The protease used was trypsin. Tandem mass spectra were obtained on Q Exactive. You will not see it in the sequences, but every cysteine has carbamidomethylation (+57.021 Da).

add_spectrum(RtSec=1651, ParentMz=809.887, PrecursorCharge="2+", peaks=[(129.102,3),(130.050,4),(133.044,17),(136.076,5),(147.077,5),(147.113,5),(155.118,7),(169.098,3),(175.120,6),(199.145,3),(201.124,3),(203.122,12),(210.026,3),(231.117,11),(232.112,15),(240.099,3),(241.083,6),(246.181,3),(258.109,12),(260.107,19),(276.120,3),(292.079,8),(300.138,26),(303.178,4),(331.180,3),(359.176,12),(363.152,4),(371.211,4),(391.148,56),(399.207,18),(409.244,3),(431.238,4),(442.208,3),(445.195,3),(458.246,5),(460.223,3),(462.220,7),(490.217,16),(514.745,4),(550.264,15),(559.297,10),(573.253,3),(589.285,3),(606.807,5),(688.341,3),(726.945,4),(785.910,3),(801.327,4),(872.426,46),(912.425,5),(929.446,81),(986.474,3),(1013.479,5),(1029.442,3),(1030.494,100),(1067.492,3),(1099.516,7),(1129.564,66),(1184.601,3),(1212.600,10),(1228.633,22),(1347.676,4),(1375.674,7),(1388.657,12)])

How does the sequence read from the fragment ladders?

At charge 2+, a precursor m/z of 809.887 gives a neutral mass of 1617.759 Da.

For the y series, read from the C-terminus and start from water plus a proton (19.018):
y1 175.120: +156.102 = R
y2 303.178: +128.058 = Q
y3 431.238: +128.060 = Q
y4 559.297: +128.059 = Q
y5 688.341: +129.044 = E
y7 872.426: +184.085 = a gap that could be P + S
y8 929.446: +57.020 = G
y9 1030.494: +101.048 = T
y10 1129.564: +99.070 = V
y11 1228.633: +99.069 = V
y12 1388.657: +160.024 = C(+57.02)
Step from the last y ion to MH+: 230.11 = a gap that could be E + T, or M + V

b ions, from the N-terminus, starting at a proton (1.007):
b2 231.117: +230.110 = a gap that could be E + T, or M + V
b3 391.148: +160.031 = C(+57.02)
b4 490.217: +99.069 = V
b5 589.285: +99.068 = V

Sequence with mass gaps: <230.110>CVVTG<184.085>EQQQR.

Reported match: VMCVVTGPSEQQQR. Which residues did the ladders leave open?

Gap 230.110 -> VM (230.109)
Gap 184.085 -> PS (184.085)
The whole peptide comes to 1617.760 Da, against 1617.759 measured.

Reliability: 0.99
Interpreted peaks:
- y1, 175.120
- y2, 303.178
- y3, 431.238
- y4, 559.297
- y5, 688.341
- y7, 872.426
- y8, 929.446
- y9, 1030.494
- y10, 1129.564
- y11, 1228.633
- y12, 1388.657
- b2, 231.117
- b3, 391.148
- b4, 490.217
- b5, 589.285
- y8-NH3, 912.425
- a2, 203.122
- a3, 363.152
- a4, 462.220
- internal VV, 199.145
- internal VT, 201.124
- internal CV-CO, 232.112
- internal EQ-H2O, 240.099
- internal EQ, 258.109
- internal CV, 260.107
- internal MC, 292.079
- internal CVV, 359.176
- internal CVVT, 460.223
- imm. C(cam), 133.044